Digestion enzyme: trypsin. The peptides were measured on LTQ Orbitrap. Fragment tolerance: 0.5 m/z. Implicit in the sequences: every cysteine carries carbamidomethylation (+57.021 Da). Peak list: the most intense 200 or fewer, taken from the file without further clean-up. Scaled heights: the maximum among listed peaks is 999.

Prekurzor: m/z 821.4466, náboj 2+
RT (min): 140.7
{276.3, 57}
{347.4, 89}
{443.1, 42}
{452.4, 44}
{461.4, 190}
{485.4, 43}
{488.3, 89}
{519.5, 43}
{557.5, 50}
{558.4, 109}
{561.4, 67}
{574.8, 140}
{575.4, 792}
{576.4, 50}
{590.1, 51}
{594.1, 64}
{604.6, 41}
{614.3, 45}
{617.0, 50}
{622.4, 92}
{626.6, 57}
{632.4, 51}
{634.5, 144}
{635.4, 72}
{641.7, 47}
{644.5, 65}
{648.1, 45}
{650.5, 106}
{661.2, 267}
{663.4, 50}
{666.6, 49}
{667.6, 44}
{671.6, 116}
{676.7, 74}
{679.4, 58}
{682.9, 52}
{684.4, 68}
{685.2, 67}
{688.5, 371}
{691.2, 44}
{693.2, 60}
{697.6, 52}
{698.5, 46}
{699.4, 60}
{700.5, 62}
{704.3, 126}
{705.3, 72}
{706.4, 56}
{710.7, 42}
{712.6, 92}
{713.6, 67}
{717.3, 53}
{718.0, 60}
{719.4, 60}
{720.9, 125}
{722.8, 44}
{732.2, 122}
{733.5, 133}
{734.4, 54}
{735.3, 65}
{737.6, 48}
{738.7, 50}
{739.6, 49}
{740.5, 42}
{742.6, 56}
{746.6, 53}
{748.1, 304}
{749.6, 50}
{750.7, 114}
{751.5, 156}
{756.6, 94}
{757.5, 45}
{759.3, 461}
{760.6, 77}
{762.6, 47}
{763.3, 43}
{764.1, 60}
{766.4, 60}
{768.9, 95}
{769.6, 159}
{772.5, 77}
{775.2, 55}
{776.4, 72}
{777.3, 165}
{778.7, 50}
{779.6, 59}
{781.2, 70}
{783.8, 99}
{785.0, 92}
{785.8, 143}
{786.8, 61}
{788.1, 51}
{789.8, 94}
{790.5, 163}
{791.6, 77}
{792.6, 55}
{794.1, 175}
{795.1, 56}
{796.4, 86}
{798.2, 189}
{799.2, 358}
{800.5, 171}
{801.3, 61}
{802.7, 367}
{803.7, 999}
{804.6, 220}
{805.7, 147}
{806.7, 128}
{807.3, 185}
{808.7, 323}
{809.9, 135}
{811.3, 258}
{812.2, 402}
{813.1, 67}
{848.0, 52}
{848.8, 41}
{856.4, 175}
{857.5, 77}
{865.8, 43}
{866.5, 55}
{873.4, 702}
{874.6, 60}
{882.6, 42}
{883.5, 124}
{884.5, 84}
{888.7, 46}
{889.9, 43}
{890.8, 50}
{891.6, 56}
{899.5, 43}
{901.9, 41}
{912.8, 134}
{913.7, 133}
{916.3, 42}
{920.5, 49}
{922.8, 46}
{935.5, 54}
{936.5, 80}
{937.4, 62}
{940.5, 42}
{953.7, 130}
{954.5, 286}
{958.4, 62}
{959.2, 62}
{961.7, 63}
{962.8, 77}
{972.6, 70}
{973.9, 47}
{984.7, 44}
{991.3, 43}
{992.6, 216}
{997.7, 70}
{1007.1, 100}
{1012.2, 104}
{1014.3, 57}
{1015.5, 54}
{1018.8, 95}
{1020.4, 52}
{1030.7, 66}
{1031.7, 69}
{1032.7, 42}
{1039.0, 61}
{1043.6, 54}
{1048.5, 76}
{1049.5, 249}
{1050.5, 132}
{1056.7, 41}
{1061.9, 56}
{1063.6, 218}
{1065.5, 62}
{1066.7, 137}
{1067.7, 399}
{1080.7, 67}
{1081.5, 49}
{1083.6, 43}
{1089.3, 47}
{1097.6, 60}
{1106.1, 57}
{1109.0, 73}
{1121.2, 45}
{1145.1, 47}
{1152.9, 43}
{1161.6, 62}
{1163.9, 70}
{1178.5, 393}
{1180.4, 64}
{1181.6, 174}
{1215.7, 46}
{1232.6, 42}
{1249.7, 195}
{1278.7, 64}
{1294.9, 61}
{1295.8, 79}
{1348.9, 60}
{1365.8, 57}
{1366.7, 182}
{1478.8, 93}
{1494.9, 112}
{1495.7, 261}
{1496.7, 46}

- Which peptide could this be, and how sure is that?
  LSM[Oxidation]LNIRYPMLFK 0.99

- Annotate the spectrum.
  575.4 b5; 812.2 p-H2O 2+; 1067.7 y8; 688.5 b6; 954.5 y7; 1495.7 b12; 461.4 b4; 798.2 y6; 1181.6 y9; 558.4 b5-NH3; 1478.8 b12-NH3; 1348.9 b11; 576.4 b5 iso1; 1496.7 b12 iso1

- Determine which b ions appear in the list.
  b4, b5, b6, b11 and b12.